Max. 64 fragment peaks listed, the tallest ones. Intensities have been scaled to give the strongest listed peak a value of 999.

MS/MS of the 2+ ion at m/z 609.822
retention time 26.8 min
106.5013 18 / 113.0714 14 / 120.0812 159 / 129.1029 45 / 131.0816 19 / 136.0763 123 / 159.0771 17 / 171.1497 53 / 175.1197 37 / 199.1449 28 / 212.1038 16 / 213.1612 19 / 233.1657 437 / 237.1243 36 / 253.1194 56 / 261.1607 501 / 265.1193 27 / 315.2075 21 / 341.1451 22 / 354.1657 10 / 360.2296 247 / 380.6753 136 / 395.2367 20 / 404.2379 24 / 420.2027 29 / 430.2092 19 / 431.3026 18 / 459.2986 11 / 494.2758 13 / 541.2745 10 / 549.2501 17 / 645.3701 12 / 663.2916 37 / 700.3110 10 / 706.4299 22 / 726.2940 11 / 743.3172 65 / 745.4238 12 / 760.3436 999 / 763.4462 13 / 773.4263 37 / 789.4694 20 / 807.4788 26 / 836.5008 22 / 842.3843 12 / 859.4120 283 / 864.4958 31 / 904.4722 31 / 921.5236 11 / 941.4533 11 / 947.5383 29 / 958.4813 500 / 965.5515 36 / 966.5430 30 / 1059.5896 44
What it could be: {"FIVVPNEMNR": "99%"}
Elemental formula: C54H87N15O15S; Theoretical neutral mass: 1217.6227 Da; Cleavages seen: 7 of 9; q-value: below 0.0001; Protein: UPF0182 protein SAMN02745219_00897 (SAMN02745219_00897, A0A1M6DFG6); Residues: 307-316; Stretches of unproven order: F1-I2, M8-N9
Annotation:
120.0812 Imm-F
171.1497 internal-VV-CO
175.1197 y(1)
199.1449 internal-VV
212.1038 internal-PN
213.1612 internal-IV
233.1657 a(2)
261.1607 b(2)
341.1451 internal-PNE
360.2296 b(3)
380.6753 y(6)(2+)
420.2027 y(3)
430.2092 y(7)(2+)
431.3026 a(4)
459.2986 b(4)
549.2501 y(4)
663.2916 y(5)
743.3172 y(6)-NH3
760.3436 y(6)
842.3843 y(7)-NH3
859.4120 y(7)
941.4533 y(8)-NH3
958.4813 y(8)

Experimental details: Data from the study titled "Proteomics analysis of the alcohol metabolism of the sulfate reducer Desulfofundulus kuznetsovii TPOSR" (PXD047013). The sample was taken from Desulfofundulus sp. TPOSR. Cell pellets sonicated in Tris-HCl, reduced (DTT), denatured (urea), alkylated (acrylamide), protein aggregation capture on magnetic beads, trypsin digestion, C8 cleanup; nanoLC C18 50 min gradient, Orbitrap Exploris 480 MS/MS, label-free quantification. Protease: trypsin. Spectra from Orbitrap Exploris 480, fragmentation method HCD.